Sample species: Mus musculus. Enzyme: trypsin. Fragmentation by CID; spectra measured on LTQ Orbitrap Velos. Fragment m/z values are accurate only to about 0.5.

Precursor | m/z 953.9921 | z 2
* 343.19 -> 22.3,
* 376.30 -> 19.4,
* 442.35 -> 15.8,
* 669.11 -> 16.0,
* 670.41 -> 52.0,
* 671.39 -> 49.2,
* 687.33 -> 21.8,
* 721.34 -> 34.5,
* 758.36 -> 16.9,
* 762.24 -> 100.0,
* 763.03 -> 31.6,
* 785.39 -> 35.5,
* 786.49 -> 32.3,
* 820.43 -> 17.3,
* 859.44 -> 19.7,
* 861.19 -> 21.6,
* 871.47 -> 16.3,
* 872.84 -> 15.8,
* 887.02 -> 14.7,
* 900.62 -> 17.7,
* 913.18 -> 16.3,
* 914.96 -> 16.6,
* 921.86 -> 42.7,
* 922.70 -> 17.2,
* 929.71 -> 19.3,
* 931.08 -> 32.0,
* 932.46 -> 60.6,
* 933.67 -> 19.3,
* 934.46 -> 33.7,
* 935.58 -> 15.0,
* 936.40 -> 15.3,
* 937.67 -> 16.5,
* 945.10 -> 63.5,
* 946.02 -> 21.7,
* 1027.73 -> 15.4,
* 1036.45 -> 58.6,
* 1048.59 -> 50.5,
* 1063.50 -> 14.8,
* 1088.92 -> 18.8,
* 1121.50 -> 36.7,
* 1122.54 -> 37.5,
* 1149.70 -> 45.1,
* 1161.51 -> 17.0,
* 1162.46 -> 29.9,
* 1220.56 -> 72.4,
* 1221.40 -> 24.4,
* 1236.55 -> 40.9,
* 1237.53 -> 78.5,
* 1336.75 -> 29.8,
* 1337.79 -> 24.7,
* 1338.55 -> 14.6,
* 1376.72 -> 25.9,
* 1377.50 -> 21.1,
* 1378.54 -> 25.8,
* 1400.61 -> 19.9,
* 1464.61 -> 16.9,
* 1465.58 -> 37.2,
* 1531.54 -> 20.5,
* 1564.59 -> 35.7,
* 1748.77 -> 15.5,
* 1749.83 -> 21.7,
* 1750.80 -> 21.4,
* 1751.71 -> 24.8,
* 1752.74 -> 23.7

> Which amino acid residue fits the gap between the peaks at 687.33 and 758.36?
The interval measures 71.03 and matches alanine (A), residue mass 71.04.

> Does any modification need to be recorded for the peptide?
Yes. The peptide carries the following: a TMT 6/10/11-plex tag on K17.

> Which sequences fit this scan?
GDVGMAGVAIDTVEDTK[+229.1629]
Match confidence: 0.95

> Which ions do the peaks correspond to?
m/z 1220.56: y9
m/z 945.10: p-H2O++
m/z 1036.45: y7
m/z 1149.70: y8
m/z 721.34: y4
m/z 1376.72: y11
m/z 1221.40: y9 iso1
m/z 687.33: b8
m/z 1531.54: b16
m/z 376.30: y1
m/z 820.43: y5
m/z 758.36: b9
m/z 871.47: b10

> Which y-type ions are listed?
y1, y4, y5, y7, y8, y9 and y11.

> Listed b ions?
b8, b9, b10 and b16.